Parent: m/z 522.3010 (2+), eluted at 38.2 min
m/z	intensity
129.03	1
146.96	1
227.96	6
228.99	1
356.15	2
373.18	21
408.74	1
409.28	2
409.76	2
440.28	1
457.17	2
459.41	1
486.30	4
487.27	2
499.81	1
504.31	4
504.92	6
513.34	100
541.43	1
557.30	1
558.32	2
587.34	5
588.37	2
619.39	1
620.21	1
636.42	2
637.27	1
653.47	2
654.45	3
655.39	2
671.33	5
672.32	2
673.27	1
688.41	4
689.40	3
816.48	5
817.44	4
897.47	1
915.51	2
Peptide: LNQTTLPEK (99%)
Mods: none; Formula: C45H78N12O16; Monoisotopic mass: 1042.5659 Da; Error: +20.7 ppm; Share of listed intensity explained: 70%; Observed mass: 1042.587 Da; Order not shown by the fragments: L1-N2, P7-E8
Fragment assignments: y3 = 373.18, y4 = 486.30, precursor-H2O++ = 513.34, b5 = 558.32, y5 = 587.34, y5 iso1 = 588.37, b6-NH3 = 654.45, y6 = 688.41, y7 = 816.48, b8 = 897.47

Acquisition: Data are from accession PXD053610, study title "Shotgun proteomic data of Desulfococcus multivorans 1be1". Taxonomy: Desulfococcus multivorans DSM 2059. Cell pellets lysed in urea/thiourea buffer, reduced (DTT), alkylated (iodoacetamide), trypsin in-solution digest; nanoLC trap-column with 25 cm C18, 240-min gradient; captive spray ESI, amaZon speed ETD ion trap, positive mode, top-20 MS/MS. Recorded for this sample: strain: 1be1 (DSM 2059); material: cells; extract: whole-cell lysate, tryptic digest (soluble proteins, shotgun). Digestion: trypsin. Measurements were performed with Bruker Daltonics amaZon series as the instrument. Fragment m/z values are accurate only to about 0.5.